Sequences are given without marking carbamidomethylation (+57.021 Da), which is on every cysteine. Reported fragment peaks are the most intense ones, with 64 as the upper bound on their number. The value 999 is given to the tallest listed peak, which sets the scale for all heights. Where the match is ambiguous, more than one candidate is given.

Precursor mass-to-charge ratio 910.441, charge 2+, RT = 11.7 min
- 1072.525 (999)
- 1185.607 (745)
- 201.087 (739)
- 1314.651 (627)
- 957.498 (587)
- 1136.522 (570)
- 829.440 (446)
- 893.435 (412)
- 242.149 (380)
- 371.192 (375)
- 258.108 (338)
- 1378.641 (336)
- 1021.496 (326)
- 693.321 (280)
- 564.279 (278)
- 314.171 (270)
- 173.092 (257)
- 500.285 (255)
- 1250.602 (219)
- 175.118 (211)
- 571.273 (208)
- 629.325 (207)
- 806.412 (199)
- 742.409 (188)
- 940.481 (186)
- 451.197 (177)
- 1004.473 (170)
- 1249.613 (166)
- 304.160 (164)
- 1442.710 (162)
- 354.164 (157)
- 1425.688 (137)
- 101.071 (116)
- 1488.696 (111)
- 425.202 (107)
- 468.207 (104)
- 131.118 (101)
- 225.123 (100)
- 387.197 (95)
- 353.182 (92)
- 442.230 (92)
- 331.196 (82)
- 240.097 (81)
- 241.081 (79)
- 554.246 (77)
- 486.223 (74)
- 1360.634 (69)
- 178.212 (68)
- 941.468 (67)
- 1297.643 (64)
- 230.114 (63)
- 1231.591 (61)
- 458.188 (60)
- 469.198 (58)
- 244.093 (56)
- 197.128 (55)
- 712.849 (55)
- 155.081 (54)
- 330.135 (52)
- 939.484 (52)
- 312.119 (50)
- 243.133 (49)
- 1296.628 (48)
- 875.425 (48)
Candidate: AEIQELDQSLELM[Oxidation]ER, probability 99%
PTMs: oxidation on M13
Calculated monoisotopic mass: 1818.8669 Da
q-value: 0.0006
Peaks accounted for: imm(Q) (101.071) | a2+ (173.092) | y1+ (175.118) | b2+ (201.087) | EI-H2O internal (225.123) | QE-CO internal (230.114) | QE-H2O internal (240.097) | IQ internal (242.149) | EI internal (243.133) | DQ internal (244.093) | QE internal (258.108) | y2+ (304.160) | b3+ (314.171) | EIQ-H2O internal (353.182) | EIQ internal (371.192) | y3-CH4SO+ (387.197) | b4-NH3+ (425.202) | b4+ (442.230) | y3+ (451.197) | y4-CH4SO+ (500.285) | b5-NH3+ (554.246) | y4+ (564.279) | b5+ (571.273) | y5-CH4SO+ (629.325) | y5+ (693.321) | y6-CH4SO+ (742.409) | y6+ (806.412) | y7-CH4SO+ (829.440) | y7-H2O+ (875.425) | y7+ (893.435) | y8-CH4SO+ (957.498) | y8-NH3+ (1004.473) | y8+ (1021.496) | y9-CH4SO+ (1072.525) | y9+ (1136.522) | y10-CH4SO+ (1185.607) | y10-H2O+ (1231.591) | y10+ (1249.613) | y11-CH4SO+ (1314.651) | y11-H2O+ (1360.634) | y11+ (1378.641) | y12-CH4SO+ (1442.710) | y12-H2O+ (1488.696)

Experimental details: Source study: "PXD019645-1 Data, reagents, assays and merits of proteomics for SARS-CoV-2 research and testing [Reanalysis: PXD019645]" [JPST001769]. Digestion protease: trypsin. Source instrument: Orbitrap Fusion Lumos.